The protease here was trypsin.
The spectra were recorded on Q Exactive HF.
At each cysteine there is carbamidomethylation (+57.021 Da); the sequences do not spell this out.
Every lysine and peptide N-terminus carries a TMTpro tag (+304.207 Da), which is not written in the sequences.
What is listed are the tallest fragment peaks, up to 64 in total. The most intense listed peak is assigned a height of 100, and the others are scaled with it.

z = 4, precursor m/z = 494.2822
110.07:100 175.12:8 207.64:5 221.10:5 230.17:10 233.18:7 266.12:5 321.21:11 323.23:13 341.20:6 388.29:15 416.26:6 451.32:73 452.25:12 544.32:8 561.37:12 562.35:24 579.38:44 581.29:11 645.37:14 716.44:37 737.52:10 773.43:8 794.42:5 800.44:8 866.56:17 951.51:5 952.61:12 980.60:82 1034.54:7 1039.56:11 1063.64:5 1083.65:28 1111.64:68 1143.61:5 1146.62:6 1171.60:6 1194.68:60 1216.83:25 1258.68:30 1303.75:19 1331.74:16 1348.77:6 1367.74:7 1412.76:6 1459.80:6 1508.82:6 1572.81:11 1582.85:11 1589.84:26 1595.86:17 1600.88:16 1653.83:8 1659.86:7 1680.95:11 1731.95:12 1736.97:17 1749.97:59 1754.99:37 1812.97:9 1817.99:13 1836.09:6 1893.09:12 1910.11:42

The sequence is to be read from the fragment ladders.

Converting the precursor at m/z 494.2822 (4+) to neutral mass gives 1973.100 Da.

y-ion ladder, read starting at the C-terminus, from H2O plus a proton (19.018):
y1 451.32: +432.30 = K(+304.21)
y2 579.38: +128.06 = Q
y3 716.44: +137.06 = H
From the end of the y ladder to the whole peptide (MH+): 1257.67 = residues not identified by this step

Series: b; read from: N-terminus; start: a proton (1.007):
b1 737.52: +736.51 = K(+304.21) with the terminal +304.21
b2 866.56: +129.04 = E
b3 980.60: +114.04 = N
b4 1111.64: +131.04 = M
b5 1258.68: +147.04 = M(+15.99)
Delta mass, final b ion to full peptide (MH+ minus water): 697.42 = residues not identified by this step

The peptide in the match is KENMM(+15.99)HQK, at 1973.101 Da by calculation.

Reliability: 90%
Not ruled out: KENM(+15.99)MHQK (5%)
Assignments, taking the likeliest candidate: 451.32 = y(1) | 579.38 = y(2) | 716.44 = y(3) | 737.52 = b(1) | 866.56 = b(2) | 980.60 = b(3) | 1111.64 = b(4) | 1258.68 = b(5) | 561.37 = y(2)-H2O | 562.35 = y(2)-NH3 | 1194.68 = b(5)-CH4SO | 1331.74 = b(6)-CH4SO | 1459.80 = b(7)-CH4SO | 952.61 = a(3) | 1083.65 = a(4) | 266.12 = int. HQ | 110.07 = H immonium